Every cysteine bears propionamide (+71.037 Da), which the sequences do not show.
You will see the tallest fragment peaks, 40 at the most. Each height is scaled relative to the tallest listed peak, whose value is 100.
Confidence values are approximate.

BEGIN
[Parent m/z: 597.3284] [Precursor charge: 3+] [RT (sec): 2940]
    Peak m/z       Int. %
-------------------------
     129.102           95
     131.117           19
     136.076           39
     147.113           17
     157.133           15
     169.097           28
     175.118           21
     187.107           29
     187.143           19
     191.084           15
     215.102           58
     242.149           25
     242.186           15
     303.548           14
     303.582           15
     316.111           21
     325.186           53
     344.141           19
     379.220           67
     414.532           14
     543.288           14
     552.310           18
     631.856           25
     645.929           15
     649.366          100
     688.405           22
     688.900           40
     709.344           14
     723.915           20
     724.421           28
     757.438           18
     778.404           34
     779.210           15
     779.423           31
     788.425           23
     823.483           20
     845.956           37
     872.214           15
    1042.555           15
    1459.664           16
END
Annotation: 175.118 y1 +R | 552.310 y4 +TLY | 649.366 y5 +P | 325.186 y5²⁺ | 778.404 y6 +E | 631.856 y10²⁺ | 688.405 y11²⁺ +L | 723.915 y12²⁺ +A | 788.425 y13²⁺ +E | 845.956 y14²⁺ +D | 215.102 b2 +VD | 344.141 b3 +E | 779.423 y13-H2O²⁺ | 187.107 a2 | 242.186 int(LK) | 316.111 int(DEA) | 136.076 Imm-Y | 724.421 y12²⁺+i
Candidates:
1) VDEALKDKLEPTLYR	high, 99%
PTMs: none
Formula: C80H132N20O26
Calculated monoisotopic mass: 1788.9622 Da
Error: +0.7 ppm
Matched intensity: 53%
Backbone bonds with an ion: 9 of 14
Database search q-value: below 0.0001
Species: Bos taurus
Residues the ladder does not order: K6-L9, T12-Y14

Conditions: Taxonomy: Bos taurus. The sample: strain: German Holstein; material: kidney cortex and medulla; medium: total mixed ration, 15% crude protein. Protease: trypsin. Instrument: Q Exactive HF.